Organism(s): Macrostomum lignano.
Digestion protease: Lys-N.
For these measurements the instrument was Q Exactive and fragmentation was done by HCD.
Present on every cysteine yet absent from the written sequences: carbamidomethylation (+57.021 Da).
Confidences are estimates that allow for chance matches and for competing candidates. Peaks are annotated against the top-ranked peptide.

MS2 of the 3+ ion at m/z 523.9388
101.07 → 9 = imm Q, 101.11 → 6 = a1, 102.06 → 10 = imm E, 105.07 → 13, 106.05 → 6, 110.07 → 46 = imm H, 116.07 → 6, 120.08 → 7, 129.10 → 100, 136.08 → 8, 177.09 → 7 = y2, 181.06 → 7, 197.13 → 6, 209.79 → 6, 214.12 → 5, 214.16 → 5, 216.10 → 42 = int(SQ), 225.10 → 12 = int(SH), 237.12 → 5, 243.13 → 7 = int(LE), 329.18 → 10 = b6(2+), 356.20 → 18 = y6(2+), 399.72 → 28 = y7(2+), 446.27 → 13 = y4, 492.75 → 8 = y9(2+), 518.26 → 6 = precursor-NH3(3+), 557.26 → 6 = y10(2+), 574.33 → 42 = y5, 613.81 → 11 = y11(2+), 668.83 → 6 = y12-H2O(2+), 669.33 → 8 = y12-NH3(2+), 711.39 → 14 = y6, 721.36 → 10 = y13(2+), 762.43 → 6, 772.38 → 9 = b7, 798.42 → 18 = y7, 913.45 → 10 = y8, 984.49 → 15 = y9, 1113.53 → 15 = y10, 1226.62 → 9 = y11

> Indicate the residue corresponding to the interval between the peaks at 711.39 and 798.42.
For a gap of 87.03, the match is serine (S), with residue mass 87.03.

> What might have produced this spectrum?
KSQLEADSHQRLSA [almost certain]

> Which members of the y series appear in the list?
y2, y4, y5, y6, y7, y8, y9, y10, y11 and y13.

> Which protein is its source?
Dolichyl-diphosphooligosaccharide--protein glycosyltransferase subunit 2 (A0A1I8GRK2), residues 410 to 423; the same sequence is also encoded elsewhere (other genes: 5).

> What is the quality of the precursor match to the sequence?
The m/z calculates to 523.9375, so the error is +2.5 ppm.

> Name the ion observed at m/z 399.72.
m/z 399.72 is due to y7(2+), that is, the last 7 residues (SHQRLSA), charge 2+.